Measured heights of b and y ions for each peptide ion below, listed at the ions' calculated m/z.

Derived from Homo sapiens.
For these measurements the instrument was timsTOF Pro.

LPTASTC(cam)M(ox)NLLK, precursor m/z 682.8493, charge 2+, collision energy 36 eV
487.324: 100 y4
383.229: 70 b4
373.281: 67 y3
571.309: 52 b6
794.390: 50 y6
1218.586: 46 b11
1251.607: 41 y11
470.261: 40 b5
312.192: 39 b3
1053.507: 38 y9
1154.554: 38 y10
895.438: 32 y7
634.359: 23 y5
982.470: 23 y8
992.418: 23 b9

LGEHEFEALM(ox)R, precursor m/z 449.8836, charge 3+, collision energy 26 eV
219.111: 100 b4²⁺
635.318: 79 y5
566.257: 67 b5
524.748: 65 y8²⁺
506.276: 55 y4
782.387: 55 y6
713.325: 52 b6
911.429: 45 y7
913.405: 34 b8
617.780: 31 y10²⁺
437.214: 28 b4
842.368: 20 b7
322.154: 19 y2
421.688: 19 b7²⁺
435.238: 12 y3

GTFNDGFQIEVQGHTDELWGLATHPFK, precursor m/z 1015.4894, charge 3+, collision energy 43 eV
1370.162: 100 y24²⁺
391.234: 98 y3
535.215: 82 b5
700.378: 82 y6
1089.553: 63 y19²⁺
994.953: 62 b18²⁺
854.926: 59 y15²⁺
1033.010: 59 y18²⁺
826.415: 58 y14²⁺
813.462: 57 y7
1173.045: 56 b21²⁺
1227.116: 56 y21²⁺
294.181: 53 y2
918.955: 53 y16²⁺
870.483: 51 y8
1056.562: 50 y9
306.145: 47 b3
420.188: 45 b4
592.236: 44 b6
1255.627: 43 y22²⁺
968.489: 42 y17²⁺
528.293: 41 y4
1153.582: 41 y20²⁺
629.341: 35 y5
938.411: 35 b17²⁺
867.363: 29 b8
1336.617: 29 b12
739.305: 28 b7
873.890: 25 b16²⁺
1443.696: 21 y25²⁺
1109.490: 19 b10
1327.617: 19 b24²⁺
1376.144: 19 b25²⁺
1313.140: 18 y23²⁺
980.447: 17 b9
1169.647: 8 y10

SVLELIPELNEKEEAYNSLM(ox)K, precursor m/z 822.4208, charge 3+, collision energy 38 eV
905.930: 100 y15²⁺
542.318: 74 b5
962.472: 70 y16²⁺
300.192: 61 b3
971.450: 60 y8
1083.535: 54 y18²⁺
1019.014: 52 y17²⁺
655.403: 43 b6
1140.077: 43 y19²⁺
1357.630: 42 y11
792.882: 38 y13²⁺
747.906: 36 b13²⁺
608.307: 35 y5
429.234: 31 b4
771.371: 24 y6

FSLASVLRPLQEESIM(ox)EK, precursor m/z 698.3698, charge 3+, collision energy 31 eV
837.940: 100 y14²⁺
930.001: 95 y16²⁺
235.108: 76 b2
873.459: 73 y15²⁺
423.191: 71 y3
973.517: 71 y17²⁺
744.890: 58 y12²⁺
536.275: 42 y4
688.348: 41 y11²⁺
419.229: 37 b4
623.307: 37 y5
794.424: 35 y13²⁺
881.392: 29 y7
973.998: 24 b17²⁺
506.261: 21 b5
752.349: 17 y6
348.192: 15 b3

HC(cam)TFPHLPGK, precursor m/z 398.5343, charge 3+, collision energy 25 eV
495.734: 100 b8²⁺
298.097: 76 b2
551.330: 70 y5
301.187: 63 y3
414.271: 63 y4
546.213: 62 b4
399.145: 59 b3
643.266: 54 b5
398.229: 48 y7²⁺
648.383: 42 y6

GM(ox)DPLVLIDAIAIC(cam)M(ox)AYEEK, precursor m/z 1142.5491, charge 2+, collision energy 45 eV
1655.802: 100 y14
405.198: 89 y3
530.228: 81 b5
855.464: 81 b8
629.296: 78 b6
1041.529: 73 b10
1225.650: 70 b12
946.365: 67 y7
1059.448: 57 y8
639.298: 54 y5
1542.718: 54 y13
568.261: 53 y4
1314.607: 53 y11
742.380: 51 b7
1154.613: 33 b11
970.491: 28 b9

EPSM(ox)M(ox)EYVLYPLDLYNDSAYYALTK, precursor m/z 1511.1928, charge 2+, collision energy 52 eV
248.160: 100 y2
999.380: 67 b8
361.245: 66 y3
829.445: 54 y7
595.345: 42 y5
1600.691: 42 b13
900.311: 36 b7
1031.504: 36 y9
461.170: 24 b4
916.477: 24 y8
1275.527: 24 b10
1112.464: 21 b9
758.408: 19 y6
1145.547: 11 y10
1536.722: 9 y13

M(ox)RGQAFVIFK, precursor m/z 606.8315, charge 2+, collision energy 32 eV
560.261: 100 b5
707.329: 95 b6
806.398: 74 b7
489.224: 55 b4
919.482: 48 b8
294.181: 45 y2
407.265: 39 y3
506.334: 37 y4
653.402: 31 y5
1066.550: 17 b9
909.519: 16 y8

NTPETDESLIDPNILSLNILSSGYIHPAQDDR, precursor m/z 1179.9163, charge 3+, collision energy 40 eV
1215.538: 100 b11
1219.619: 82 y22²⁺
987.427: 64 b9
1548.778: 64 y28²⁺
1162.106: 59 y21²⁺
1376.219: 51 y25²⁺
943.474: 49 y17²⁺
1440.740: 49 y26²⁺
1100.511: 40 b10
1419.214: 39 b26²⁺
838.380: 38 y7
1276.161: 38 y23²⁺
1539.717: 35 b14
586.278: 33 y10²⁺
658.268: 32 b6
701.321: 22 y6
543.241: 20 b5
1000.016: 20 y18²⁺
787.310: 18 b7
874.342: 17 b8
1171.549: 16 y10
899.958: 10 y16²⁺

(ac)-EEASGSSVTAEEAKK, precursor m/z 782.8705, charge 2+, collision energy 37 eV
603.226: 100 b6
776.415: 100 y7
789.326: 91 b8
962.515: 70 y9
675.367: 64 y6
372.140: 59 b3
459.172: 58 b4
1049.547: 56 y10
301.103: 51 b2
604.330: 48 y5
346.245: 40 y3
1264.638: 39 y13
1106.569: 35 y11
1193.601: 31 y12
475.287: 27 y4
516.194: 25 b5

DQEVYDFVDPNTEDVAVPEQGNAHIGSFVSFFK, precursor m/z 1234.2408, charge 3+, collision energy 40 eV
882.939: 100 y16²⁺
373.135: 54 b3
1353.146: 45 y25²⁺
1402.680: 38 y26²⁺
1017.526: 37 y19²⁺
1615.259: 34 y29²⁺
472.204: 31 b4
932.473: 30 y17²⁺
1208.511: 29 b10
528.282: 29 y4
750.294: 29 b6
1392.125: 28 b25²⁺
584.811: 27 y10²⁺
1476.214: 26 y27²⁺
1295.632: 25 y24²⁺
635.267: 24 b5
996.431: 23 b8
769.891: 21 y14²⁺
294.181: 21 y2
967.992: 21 y18²⁺
1239.652: 20 y11
1587.220: 20 b29²⁺
1353.695: 17 y12
1423.601: 17 b12
1533.728: 17 y28²⁺
1247.106: 16 y23²⁺
897.362: 16 b7
1111.458: 15 b9
244.093: 13 b2
1552.644: 12 b13
1075.039: 10 y20²⁺
918.472: 6 y8
705.862: 5 y13²⁺
1190.084: 5 y22²⁺

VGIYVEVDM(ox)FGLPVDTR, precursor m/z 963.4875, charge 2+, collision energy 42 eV
587.315: 100 y5
433.245: 40 b4
760.424: 31 b7
904.489: 28 y8
391.194: 26 y3
1051.524: 24 y9
270.181: 23 b3
276.167: 23 y2
1022.486: 23 b9
700.399: 22 y6
1169.555: 19 b10
532.313: 17 b5
661.356: 17 b6
757.420: 15 y7
1166.551: 15 y10
1339.660: 11 b12
1226.576: 9 b11
1265.620: 8 y11
875.451: 7 b8
1394.662: 4 y12
1493.730: 3 y13